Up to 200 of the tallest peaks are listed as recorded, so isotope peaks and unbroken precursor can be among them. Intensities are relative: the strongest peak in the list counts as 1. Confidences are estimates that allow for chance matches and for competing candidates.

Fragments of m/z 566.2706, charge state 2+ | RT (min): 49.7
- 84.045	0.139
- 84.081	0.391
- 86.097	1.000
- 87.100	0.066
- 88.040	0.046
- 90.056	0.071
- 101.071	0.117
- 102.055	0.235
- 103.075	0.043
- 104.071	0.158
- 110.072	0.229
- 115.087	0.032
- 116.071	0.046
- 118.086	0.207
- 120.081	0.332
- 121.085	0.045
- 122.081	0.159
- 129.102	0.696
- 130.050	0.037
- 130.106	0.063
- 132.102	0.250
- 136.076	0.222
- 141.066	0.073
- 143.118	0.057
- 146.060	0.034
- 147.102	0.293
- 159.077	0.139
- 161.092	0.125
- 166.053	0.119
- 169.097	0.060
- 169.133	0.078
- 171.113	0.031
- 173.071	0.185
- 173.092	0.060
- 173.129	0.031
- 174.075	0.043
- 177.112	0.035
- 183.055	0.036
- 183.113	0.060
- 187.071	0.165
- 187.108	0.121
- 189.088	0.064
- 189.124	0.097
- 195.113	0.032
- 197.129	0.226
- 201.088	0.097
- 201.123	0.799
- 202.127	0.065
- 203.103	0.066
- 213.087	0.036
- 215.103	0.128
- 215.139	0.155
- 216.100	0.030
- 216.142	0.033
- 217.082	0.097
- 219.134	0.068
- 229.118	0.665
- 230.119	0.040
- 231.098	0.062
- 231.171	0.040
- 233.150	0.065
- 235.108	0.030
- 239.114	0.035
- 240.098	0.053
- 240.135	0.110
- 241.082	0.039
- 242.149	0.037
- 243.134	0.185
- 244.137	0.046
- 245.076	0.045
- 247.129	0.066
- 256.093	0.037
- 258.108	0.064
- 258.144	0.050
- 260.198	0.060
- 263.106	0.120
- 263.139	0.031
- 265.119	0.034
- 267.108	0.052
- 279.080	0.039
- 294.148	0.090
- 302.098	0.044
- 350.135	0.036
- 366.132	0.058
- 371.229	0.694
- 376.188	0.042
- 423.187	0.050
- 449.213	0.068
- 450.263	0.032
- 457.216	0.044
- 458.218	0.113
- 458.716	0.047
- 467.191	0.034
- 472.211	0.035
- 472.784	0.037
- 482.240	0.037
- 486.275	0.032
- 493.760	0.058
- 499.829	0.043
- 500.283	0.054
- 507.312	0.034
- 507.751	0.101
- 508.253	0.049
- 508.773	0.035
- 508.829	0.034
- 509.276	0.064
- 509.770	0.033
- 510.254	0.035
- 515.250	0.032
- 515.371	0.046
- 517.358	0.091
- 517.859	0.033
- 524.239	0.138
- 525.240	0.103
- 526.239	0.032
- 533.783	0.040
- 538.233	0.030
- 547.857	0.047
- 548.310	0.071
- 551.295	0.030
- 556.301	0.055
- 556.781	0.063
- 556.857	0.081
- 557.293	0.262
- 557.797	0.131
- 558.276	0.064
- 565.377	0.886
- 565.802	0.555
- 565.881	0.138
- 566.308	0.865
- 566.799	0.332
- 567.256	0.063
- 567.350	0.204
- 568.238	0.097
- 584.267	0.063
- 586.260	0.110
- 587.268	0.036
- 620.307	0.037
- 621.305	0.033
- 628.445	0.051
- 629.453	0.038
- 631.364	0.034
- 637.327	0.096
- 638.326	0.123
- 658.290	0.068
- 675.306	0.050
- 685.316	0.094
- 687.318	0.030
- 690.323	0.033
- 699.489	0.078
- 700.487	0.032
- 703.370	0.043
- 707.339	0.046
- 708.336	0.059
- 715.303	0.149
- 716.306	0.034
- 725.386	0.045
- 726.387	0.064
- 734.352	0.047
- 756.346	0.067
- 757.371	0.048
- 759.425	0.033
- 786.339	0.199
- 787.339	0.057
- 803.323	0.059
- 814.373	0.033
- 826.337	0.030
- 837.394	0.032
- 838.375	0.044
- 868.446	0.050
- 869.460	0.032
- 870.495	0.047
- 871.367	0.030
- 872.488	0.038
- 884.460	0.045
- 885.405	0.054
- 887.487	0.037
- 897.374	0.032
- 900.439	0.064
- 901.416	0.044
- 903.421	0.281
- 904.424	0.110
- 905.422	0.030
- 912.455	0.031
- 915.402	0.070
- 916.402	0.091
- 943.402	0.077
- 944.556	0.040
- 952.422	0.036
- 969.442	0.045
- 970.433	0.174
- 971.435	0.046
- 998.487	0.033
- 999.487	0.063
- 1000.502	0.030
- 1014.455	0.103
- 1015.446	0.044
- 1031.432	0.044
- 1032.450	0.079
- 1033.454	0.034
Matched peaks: y1 +V at 118.086, y2 +A at 189.124, y5 +HEE at 584.267, y6 +T at 685.316, y7 +A at 756.346, y8 +F at 903.421, b2 +VE at 229.118, b3 +F at 376.188, b7 at 814.373, b8(2+) +E at 472.211, b9 +A at 1014.455, y2-H2O at 171.113, y8-H2O at 885.405, a2 at 201.123, int HEEA at 467.191, immonium E-H2O at 84.045, immonium E at 102.055, immonium H at 110.072, immonium F at 120.081, immonium F+i at 121.085, a2+i at 202.127, y8+i at 904.424, y8+2i at 905.422
Shortlist:
- VEFATHEEAV (secure)
Formula: C50H74N12O18; Precursor mass error: +2.0 ppm; Species: Homo sapiens; Neutral mass: 1130.527 Da; Order taken from the database: V1-E2, H6-E7

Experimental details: The analysed material came from Homo sapiens. The sample: strain: HMy2.C1R transfected with HLA-B*40:02; material: B lymphoblastoid cells; extract: HLA class I-bound peptides (W6/32 immunoaffinity, acid elution). The peptides went into the measurement without being digested by a protease. Spectra from Q Exactive, fragmentation method HCD.